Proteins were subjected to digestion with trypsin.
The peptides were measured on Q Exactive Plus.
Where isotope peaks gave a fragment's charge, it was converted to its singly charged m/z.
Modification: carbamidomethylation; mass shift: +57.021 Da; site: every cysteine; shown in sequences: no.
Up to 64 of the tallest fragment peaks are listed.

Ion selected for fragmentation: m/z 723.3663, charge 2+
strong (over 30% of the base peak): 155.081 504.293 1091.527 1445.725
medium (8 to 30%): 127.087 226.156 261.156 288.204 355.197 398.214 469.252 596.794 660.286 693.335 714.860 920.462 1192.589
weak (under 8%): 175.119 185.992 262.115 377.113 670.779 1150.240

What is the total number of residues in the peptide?
Number of residues: 14.

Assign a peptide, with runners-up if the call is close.
GPVTGNNISHAHNK (99%)

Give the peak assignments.
261.156 [y2], 398.214 [y3], 469.252 [y4], 693.335 [y6], 920.462 [y8], 1091.527 [y10], 1192.589 [y11], 596.794 [y11²⁺], 155.081 [b2], 355.197 [b4], 127.087 [a2], 226.156 [a3], 1445.725 [parent]

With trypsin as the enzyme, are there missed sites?
The peptide contains none.

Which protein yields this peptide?
Large ribosomal subunit protein bL28 (rpmB, Q9HTN8), residues 11 to 24.